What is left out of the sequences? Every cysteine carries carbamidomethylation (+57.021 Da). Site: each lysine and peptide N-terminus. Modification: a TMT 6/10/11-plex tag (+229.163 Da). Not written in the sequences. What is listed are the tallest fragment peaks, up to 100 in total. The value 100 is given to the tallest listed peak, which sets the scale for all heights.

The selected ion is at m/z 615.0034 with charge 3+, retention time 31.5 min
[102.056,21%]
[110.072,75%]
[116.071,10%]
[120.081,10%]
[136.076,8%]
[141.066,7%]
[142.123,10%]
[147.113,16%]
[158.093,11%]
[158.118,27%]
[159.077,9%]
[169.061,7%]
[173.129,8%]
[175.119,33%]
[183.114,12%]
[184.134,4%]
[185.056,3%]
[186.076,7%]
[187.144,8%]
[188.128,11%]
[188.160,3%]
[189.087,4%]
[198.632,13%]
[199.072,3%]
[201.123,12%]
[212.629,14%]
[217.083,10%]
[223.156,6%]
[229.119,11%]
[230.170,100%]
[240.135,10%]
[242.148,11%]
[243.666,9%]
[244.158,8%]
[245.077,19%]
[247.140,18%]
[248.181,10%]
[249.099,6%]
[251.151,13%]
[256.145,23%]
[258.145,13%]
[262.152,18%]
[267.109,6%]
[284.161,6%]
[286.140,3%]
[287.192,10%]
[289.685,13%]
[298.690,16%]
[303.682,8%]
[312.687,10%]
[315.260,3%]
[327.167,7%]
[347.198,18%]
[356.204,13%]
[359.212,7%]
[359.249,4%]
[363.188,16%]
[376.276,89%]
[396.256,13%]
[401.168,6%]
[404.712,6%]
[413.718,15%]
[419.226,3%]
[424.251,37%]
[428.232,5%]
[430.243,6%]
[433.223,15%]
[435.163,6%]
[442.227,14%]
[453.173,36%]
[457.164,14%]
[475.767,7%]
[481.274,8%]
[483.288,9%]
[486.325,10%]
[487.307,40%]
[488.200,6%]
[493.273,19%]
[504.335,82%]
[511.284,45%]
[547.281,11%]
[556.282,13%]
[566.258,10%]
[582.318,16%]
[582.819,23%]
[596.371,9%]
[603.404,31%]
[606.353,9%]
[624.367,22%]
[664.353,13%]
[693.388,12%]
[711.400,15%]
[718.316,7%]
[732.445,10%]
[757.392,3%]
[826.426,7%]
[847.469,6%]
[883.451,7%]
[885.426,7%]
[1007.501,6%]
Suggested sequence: GHSLSDGLDEVQK
Estimated confidence: 0.99
Calculated monoisotopic mass: 1841.9889 Da | Precursor mass error: -0.3 ppm | Share of listed intensity explained: 63% | Cleavages seen: 12 of 12 | Residues whose order the peaks leave open: none
Identified fragments:
immonium E	102.056
immonium H	110.072
int. SL-CO	173.129
int. SL-H2O	183.114
int. SL	201.123
b2++	212.629
int. DE-CO	217.083
int. LD	229.119
intact tag	230.170
y2-NH3++	244.158
int. DE	245.077
b3-H2O++	247.140
b3++	256.145
int. DGL	286.140
b1+	287.192
b4-H2O++	303.682
b4++	312.687
b5-H2O++	347.198
b5++	356.204
y1-NH3+	359.249
y1+	376.276
a2+	396.256
int. DGLD	401.168
b6-H2O++	404.712
b6++	413.718
b2+	424.251
b7-H2O++	433.223
b7++	442.227
a3+	483.288
y2-H2O+	486.325
y2-NH3+	487.307
b3-H2O+	493.273
y2+	504.335
b3+	511.284
b9-H2O++	547.281
b9++	556.282
a4+	596.371
y3+	603.404
b4-H2O+	606.353
b4+	624.367
b5-H2O+	693.388
b5+	711.400
y4+	732.445
b6+	826.426
y5+	847.469
b7+	883.451

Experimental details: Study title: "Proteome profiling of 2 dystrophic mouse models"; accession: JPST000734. The origin of the sample is Mus musculus. Sample conditions: strain: C57BL/6 background; material: tibialis anterior muscle; health: mixed: healthy and Duchenne muscular dystrophy models; time: 80 weeks of age; multiplexed genotypes: wild type, mdx, mdx52 (3 mice each); fraction: IEF fraction 46. The digesting enzyme was trypsin. MS/MS on Q Exactive, fragmentation by HCD.